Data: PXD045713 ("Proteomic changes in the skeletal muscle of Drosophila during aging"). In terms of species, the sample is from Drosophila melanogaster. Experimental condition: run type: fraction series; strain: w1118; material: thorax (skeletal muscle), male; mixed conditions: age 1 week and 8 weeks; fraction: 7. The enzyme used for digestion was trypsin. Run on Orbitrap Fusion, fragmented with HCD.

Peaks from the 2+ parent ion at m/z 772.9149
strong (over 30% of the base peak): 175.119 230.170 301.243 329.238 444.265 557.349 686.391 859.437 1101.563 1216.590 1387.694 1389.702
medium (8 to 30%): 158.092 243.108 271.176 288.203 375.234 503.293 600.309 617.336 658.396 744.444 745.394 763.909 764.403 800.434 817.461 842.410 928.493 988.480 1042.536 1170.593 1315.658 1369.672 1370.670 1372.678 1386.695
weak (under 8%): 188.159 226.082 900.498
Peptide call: (+229.16)-VDLENQNQSLR - 99%
PTMs: a TMT 6/10/11-plex tag on the N-terminus
Molecular formula: C61[13C]4H110N19[15N]O23
Mass error: -0.3 ppm
Explained intensity: 76%
Backbone bonds with an ion: 10 of 10
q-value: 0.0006
Taxon: Drosophila melanogaster
Residues the ladder does not order: none
Fragment matches: 158.092 y1-NH3, 175.119 y1, 230.170 cleaved tag, 243.108 int. NQ, 271.176 y2-NH3, 288.203 y2, 301.243 a1, 329.238 b1, 375.234 y3, 444.265 b2, 503.293 y4, 557.349 b3, 600.309 y5-NH3, 617.336 y5, 658.396 a4, 686.391 b4, 745.394 y6, 763.909 p-H2O++, 764.403 p-NH3++, 800.434 b5, 842.410 y7-NH3, 859.437 y7, 900.498 a6, 928.493 b6, 988.480 y8, 1042.536 b7, 1101.563 y9, 1170.593 b8, 1216.590 y10